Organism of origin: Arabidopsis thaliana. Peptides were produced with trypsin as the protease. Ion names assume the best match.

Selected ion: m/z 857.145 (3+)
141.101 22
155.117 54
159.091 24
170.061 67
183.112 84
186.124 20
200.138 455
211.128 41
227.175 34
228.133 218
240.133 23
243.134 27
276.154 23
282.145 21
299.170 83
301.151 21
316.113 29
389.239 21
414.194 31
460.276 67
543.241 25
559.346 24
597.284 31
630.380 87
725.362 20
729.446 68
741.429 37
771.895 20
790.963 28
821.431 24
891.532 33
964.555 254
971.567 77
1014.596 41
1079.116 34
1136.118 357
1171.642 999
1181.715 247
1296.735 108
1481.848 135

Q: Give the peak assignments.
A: {"186.124": "int GK", "200.138": "a2", "227.175": "int LI", "228.133": "b2", "243.134": "int IE", "276.154": "y2", "282.145": "b3-NH3", "299.170": "b3", "301.151": "int GKD", "316.113": "int ADE", "389.239": "y3", "414.194": "b4", "460.276": "y4", "543.241": "b5", "559.346": "y5", "630.380": "y6", "729.446": "y7", "741.429": "y14^2", "790.963": "y15^2", "964.555": "y18^2", "971.567": "y9", "1136.118": "y21^2", "1171.642": "y22^2", "1181.715": "y11", "1296.735": "y12", "1481.848": "y14"}

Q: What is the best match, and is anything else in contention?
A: {"NLADEVFSIVGKDPLIEVAVALEK": 0.99}

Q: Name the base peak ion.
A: Peak at m/z 1171.642, assigned y22^2: the last 22 residues (ADEVFSIVGKDPLIEVAVALEK), charge 2+.

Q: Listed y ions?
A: y2, y3, y4, y5, y6, y7, y9, y11, y12, y14, y15, y18, y21 and y22.